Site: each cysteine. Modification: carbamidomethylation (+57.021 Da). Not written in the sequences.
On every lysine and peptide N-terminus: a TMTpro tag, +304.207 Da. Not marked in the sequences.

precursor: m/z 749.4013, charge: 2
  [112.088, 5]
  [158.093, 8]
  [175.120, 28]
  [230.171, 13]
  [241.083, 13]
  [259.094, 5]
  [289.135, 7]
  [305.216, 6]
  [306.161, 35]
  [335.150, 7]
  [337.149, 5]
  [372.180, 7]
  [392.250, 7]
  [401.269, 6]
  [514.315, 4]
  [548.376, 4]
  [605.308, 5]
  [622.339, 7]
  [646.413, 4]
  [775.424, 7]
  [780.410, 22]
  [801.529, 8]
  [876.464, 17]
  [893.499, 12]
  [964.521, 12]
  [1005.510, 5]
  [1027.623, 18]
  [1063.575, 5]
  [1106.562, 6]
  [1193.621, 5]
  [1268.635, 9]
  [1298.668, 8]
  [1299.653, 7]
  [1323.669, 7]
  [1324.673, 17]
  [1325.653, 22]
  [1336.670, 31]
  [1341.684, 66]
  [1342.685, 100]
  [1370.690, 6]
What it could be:
#1 STETGLAVEMR (fair, 65%)
#2 STETGIAVEMR (speculative, 30%)
Matched peaks for the first candidate: [(112.09, "imm. R-NH3"), (158.09, "y(1)-NH3"), (175.12, "y(1)"), (289.14, "y(2)-NH3"), (305.22, "intact tag"), (306.16, "y(2)"), (392.25, "b(1)"), (605.31, "y(5)"), (622.34, "b(3)"), (775.42, "y(7)"), (780.41, "b(5)"), (876.46, "y(8)"), (893.50, "b(6)"), (964.52, "b(7)"), (1005.51, "y(9)"), (1063.58, "b(8)"), (1106.56, "y(10)"), (1323.67, "b(10)")]

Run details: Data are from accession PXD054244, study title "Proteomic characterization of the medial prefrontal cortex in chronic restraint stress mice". The sample derives from Mus musculus. Recorded for this sample: material: medial prefrontal cortex. The peptides result from digestion with trypsin. Instrument = Orbitrap Fusion Lumos.